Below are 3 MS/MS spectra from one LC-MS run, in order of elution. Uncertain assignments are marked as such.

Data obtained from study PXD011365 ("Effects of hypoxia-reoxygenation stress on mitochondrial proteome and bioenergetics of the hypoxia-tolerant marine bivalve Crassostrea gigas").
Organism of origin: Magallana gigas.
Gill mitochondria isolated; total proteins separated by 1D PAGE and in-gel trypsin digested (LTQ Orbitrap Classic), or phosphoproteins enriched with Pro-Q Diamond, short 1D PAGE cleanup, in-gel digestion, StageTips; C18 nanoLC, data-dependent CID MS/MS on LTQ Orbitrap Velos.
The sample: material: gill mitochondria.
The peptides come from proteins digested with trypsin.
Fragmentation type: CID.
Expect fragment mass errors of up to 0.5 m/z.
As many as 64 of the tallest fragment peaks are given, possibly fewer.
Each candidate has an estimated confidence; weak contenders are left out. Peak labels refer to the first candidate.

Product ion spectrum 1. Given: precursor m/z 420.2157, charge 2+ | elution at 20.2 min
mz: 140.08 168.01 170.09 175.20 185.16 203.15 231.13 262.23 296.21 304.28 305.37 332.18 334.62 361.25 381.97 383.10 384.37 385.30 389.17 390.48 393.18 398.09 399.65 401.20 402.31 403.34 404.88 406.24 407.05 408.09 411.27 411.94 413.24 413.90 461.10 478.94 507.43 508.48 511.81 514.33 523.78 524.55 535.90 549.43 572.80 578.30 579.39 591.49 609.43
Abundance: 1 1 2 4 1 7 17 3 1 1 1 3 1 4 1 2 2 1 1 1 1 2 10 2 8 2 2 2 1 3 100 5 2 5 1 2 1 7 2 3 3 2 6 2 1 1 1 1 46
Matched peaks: y1 +R = 175.20 | y2 +S = 262.23 | y3 +V = 361.25 | y4 +F = 508.48 | y5 +T = 609.43 | b2 +TE = 231.13 | b3 +T = 332.18 | a2 = 203.15 | parent-H2O 2+ = 411.27
Potential peptides:
1. TETFVSR (65%)
2. other (35%)
Measured neutral mass: 838.417 Da

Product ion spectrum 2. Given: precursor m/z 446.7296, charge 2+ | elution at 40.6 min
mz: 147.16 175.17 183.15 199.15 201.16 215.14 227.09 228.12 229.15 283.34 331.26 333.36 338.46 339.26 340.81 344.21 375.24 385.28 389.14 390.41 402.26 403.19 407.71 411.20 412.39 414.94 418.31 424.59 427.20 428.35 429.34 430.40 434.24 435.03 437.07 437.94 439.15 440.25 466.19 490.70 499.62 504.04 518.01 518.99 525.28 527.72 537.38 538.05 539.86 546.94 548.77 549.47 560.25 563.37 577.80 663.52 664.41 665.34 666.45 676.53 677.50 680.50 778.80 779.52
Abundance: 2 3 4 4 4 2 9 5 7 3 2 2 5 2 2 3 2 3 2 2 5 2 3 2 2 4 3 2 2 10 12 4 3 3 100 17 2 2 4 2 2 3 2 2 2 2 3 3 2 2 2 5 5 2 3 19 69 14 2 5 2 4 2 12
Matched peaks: y1 +R = 175.17 | y3 +NI = 402.26 | y5 +DF = 664.41 | y6 +D = 779.52 | b2 +ID = 229.15 | b3 +D = 344.21 | y3-NH3 = 385.28 | a2 = 201.16 | y5 isotope = 665.34
Potential peptides:
1. IDDFNIR (80%)
2. other (20%)
Measured neutral mass: 891.445 Da

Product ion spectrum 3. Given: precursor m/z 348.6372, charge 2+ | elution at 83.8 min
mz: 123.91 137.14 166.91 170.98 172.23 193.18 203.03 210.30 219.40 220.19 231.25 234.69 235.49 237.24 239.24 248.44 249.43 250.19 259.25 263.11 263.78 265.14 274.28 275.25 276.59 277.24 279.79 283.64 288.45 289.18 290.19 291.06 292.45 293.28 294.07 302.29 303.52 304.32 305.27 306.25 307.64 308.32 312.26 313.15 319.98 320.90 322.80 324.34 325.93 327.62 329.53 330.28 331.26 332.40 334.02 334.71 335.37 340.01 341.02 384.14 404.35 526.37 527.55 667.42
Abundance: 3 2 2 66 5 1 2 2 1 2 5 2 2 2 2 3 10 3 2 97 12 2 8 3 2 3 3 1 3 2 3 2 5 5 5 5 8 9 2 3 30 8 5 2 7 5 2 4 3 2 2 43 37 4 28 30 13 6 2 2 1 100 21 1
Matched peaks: no assignments
Potential peptides: none found
Measured neutral mass: 695.260 Da